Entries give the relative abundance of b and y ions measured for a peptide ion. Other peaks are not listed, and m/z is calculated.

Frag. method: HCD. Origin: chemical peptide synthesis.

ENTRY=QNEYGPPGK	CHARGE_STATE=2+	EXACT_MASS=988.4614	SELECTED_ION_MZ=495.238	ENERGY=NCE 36
mz  Height %  Ion
147.113  28  y1
204.134  34  y2
243.109  6  b2
301.187  82  y3
398.240  90  y4
455.261  100  y5
618.325  36  y6
747.367  9  y7
END

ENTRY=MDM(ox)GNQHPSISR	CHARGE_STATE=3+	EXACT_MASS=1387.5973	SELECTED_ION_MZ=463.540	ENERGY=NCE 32
mz  Height %  Ion
175.119  16  y1
247.075  10  b2
262.151  8  y2
280.164  16  y5^2
348.693  4  y6^2
375.235  5  y3
462.267  11  y4
469.744  3  y8^2
498.254  25  y9^2
559.320  100  y5
571.772  17  y10^2
629.286  19  y11^2
696.379  16  y6
824.437  3  y7
995.502  4  y9
END

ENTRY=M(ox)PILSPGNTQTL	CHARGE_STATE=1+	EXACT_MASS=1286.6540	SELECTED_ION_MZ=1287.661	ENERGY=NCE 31
mz  Height %  Ion
132.102  1  y1
245.095  13  b2
358.180  22  b3
361.208  3  y3
462.256  1  y4
471.264  10  b4
558.296  12  b5
633.320  1  y6
712.370  21  b7
730.373  100  y7
817.405  21  y8
826.413  2  b8
927.460  1  b9
930.489  2  y9
1140.626  2  y11
END

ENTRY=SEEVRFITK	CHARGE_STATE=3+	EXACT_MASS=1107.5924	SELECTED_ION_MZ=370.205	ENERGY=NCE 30
mz  Height %  Ion
147.113  100  y1
217.082  53  b2
248.160  91  y2
301.151  2  b5^2
332.711  17  y5^2
346.124  1  b3
361.245  7  y3
382.245  45  y6^2
446.766  96  y7^2
508.313  12  y4
511.287  34  y8^2
601.294  7  b5
664.414  15  y5
748.362  5  b6
763.482  14  y6
892.525  3  y7
END

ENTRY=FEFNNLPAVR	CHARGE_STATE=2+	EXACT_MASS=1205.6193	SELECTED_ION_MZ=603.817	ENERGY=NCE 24
mz  Height %  Ion
175.119  19  y1
274.187  3  y2
277.118  68  b2
345.224  7  y3
424.187  8  b3
442.277  100  y4
465.761  32  y8^2
538.230  5  b4
555.361  18  y5
669.404  21  y6
765.357  8  b6
783.447  33  y7
930.516  56  y8
1059.558  7  y9
END

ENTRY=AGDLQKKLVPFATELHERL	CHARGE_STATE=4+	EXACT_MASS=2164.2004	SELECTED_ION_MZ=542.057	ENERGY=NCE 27
mz  Height %  Ion
129.066  4  b2
132.102  8  y1
244.093  10  b3
277.656  5  y4^2
288.203  2  y2
334.198  7  y5^2
357.177  3  b4
371.216  2  b7^2
398.719  1  y6^2
404.884  49  y10^3
417.246  5  y3
427.758  9  b8^2
437.907  2  y11^3
449.243  3  y7^2
477.293  39  b9^2
484.762  10  y8^2
518.300  1  y13^3
554.305  11  y4
558.296  12  y9^2
560.998  2  y14^3
583.661  1  b16^3
599.353  2  b11^2
603.684  3  y15^3
606.822  100  y10^2
634.872  2  b12^2
641.379  7  y16^3
656.356  9  y11^2
667.389  5  y5
679.721  7  y17^3
698.728  15  y18^3
741.425  6  b7
749.917  4  b14^2
796.431  4  y6
854.509  4  b8
897.479  4  y7
953.578  10  b9
968.516  6  y8
1115.584  1  y9
1212.637  1  y10
END

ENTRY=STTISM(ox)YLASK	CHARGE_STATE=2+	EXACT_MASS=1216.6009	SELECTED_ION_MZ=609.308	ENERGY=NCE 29
mz  Height %  Ion
147.113  7  y1
189.087  22  b2
234.145  17  y2
290.135  12  b3
305.182  24  y3
364.686  1  y6^2
403.219  2  b4
408.202  4  y7^2
418.266  8  y4
464.744  4  y8^2
490.251  1  b5
515.268  7  y9^2
565.792  1  y10^2
581.329  11  y5
728.365  11  y6
800.349  1  b7
815.397  100  y7
913.434  1  b8
928.481  26  y8
984.471  1  b9
1029.529  29  y9
1130.576  1  y10
END

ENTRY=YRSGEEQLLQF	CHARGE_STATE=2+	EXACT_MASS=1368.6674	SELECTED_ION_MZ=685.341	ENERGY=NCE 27
mz  Height %  Ion
166.086  17  y1
294.145  57  y2
320.172  8  b2
361.659  3  b6^2
407.229  10  y3
425.688  37  b7^2
464.225  2  b4
482.230  61  b8^2
520.313  1  y4
538.772  20  b9^2
593.268  9  b5
602.801  10  b10^2
648.372  1  y5
722.310  13  b6
850.369  58  b7
963.453  92  b8
1050.510  1  y9
1076.537  100  b9
1204.596  10  b10
1206.611  1  y10
END

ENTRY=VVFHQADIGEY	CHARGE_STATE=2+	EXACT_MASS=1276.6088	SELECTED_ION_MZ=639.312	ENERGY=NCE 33
mz  Height %  Ion
182.081  100  y1
199.144  8  b2
311.124  3  y2
346.213  1  b3
368.145  4  y3
399.201  6  b7^2
481.229  1  y4
483.271  21  b4
596.256  1  y5
611.330  31  b5
682.367  21  b6
797.394  99  b7
910.478  28  b8
967.500  42  b9
1079.479  4  y9
1096.542  24  b10
END

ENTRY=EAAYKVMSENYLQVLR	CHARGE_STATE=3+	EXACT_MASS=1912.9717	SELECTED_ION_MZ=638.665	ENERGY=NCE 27
mz  Height %  Ion
175.119  31  y1
201.087  14  b2
258.169  5  y4^2
272.124  4  b3
288.203  16  y2
314.711  8  y5^2
387.271  32  y3
515.330  100  y4
561.301  21  y9^2
562.258  11  b10^2
628.414  85  y5
643.790  8  b11^2
662.351  6  b6
791.477  25  y6
793.391  5  b7
813.895  6  b14^2
821.935  5  y13^2
857.453  32  y14^2
880.423  4  b8
905.520  19  y7
1121.595  8  y9
1123.509  13  b10
1252.635  4  y10
1286.572  4  b11
END

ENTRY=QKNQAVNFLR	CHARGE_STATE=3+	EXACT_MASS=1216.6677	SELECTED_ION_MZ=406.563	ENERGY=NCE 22
mz  Height %  Ion
175.119  5  y1
218.139  2  y3^2
250.135  2  b4^2
257.161  1  b2
275.161  4  y4^2
285.653  15  b5^2
288.203  10  y2
324.695  4  y5^2
335.188  4  b6^2
360.214  1  y6^2
371.204  2  b3
392.209  1  b7^2
424.243  1  y7^2
435.271  22  y3
465.743  1  b8^2
481.264  1  y8^2
499.262  2  b4
522.285  1  b9^2
545.312  5  y9^2
549.314  100  y4
570.299  9  b5
648.383  24  y5
669.368  1  b6
719.420  3  y6
783.411  1  b7
847.478  1  y7
961.521  1  y8
END